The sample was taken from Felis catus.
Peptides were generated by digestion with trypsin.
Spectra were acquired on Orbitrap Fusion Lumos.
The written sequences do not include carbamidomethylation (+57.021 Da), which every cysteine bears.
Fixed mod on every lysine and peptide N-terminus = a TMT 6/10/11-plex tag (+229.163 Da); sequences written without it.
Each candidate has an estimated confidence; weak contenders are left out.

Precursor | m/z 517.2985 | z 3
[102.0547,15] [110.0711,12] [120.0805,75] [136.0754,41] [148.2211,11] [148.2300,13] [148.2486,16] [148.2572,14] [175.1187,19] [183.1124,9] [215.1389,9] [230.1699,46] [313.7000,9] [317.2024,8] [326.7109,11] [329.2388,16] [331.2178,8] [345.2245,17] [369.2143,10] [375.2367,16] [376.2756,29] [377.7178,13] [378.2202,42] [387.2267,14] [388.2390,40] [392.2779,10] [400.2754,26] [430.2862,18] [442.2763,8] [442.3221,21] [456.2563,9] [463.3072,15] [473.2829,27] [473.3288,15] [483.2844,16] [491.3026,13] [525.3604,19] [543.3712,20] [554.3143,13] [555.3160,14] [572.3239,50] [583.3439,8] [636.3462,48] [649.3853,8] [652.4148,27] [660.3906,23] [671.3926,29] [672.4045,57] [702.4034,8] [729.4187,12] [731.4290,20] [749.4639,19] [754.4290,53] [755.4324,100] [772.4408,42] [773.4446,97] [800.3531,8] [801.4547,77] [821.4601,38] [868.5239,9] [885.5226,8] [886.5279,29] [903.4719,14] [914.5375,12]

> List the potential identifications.
1. VLTEELYQAVR, 99%

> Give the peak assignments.
102.0547 [Imm-E], 136.0754 [Imm-Y], 175.1187 [y1], 230.1699 [intact tag], 329.2388 [b1], 345.2245 [y3], 442.3221 [b2], 456.2563 [y4-NH3], 473.2829 [y4], 525.3604 [b3-H2O], 543.3712 [b3], 636.3462 [y5], 801.4547 [b5], 914.5375 [b6]

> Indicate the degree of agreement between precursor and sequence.
Error +1.4 ppm vs. calculated m/z 517.2978.

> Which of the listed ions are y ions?
y1, y3, y4 and y5.

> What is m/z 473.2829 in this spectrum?
The peak at m/z 473.2829 comes from y4, that is, the last 4 residues (QAVR), charge 1+.

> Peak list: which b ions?
b1, b2, b3, b5 and b6.